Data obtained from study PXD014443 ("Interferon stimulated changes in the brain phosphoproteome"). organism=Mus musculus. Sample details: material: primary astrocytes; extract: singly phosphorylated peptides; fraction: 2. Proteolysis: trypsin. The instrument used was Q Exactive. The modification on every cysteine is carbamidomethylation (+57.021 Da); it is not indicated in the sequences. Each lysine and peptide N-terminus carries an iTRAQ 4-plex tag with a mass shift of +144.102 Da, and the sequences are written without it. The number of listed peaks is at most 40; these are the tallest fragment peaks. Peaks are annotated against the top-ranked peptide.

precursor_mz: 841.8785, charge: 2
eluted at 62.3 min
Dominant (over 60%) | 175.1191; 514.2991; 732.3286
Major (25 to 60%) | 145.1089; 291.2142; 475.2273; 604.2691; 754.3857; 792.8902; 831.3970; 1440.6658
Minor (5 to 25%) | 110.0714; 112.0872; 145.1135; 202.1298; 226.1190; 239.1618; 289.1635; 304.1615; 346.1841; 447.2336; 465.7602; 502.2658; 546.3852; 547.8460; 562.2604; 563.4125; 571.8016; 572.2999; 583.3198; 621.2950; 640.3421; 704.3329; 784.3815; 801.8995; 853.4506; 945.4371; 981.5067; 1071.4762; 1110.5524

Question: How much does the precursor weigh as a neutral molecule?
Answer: Subtract 1.00728 from the m/z and multiply the result by 2: 1681.742 Da.

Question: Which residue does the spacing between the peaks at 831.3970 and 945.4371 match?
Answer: The gap amounts to 114.0401; the matching residue is asparagine (N) at residue mass 114.0429.

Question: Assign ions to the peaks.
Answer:
175.12: y1 +R
304.16: y2 +E
514.30: y4 +PL
202.13: b1 +G
289.16: b2 +S
346.18: b3 +G
475.23: b4 +E
604.27: b5 +E
732.33: b6 +Q
831.40: b7 +V
945.44: b8 +N
583.32: y5-98
640.34: y6-98
754.39: y7-98
853.45: y8-98
981.51: y9-98
1110.55: y10-98
1071.48: b10-98
447.23: a4
704.33: a6
792.89: p-98^2+
112.09: immonium R-17
145.11: intact tag

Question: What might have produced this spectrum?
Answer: GSGEEQVNGS[+79.9663]PLER [very high, 99%]

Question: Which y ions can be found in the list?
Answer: y1, y2 and y4.

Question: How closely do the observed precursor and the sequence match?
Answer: Theory gives m/z 841.8788; the error is then -0.4 ppm.

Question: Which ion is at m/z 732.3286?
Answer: mz=732.3286; ion=b6; description=the first 6 residues (GSGEEQ), charge 1+

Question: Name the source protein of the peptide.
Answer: Zinc finger transcription factor Trps1 (Trps1, Q925H1), residues 969 to 982.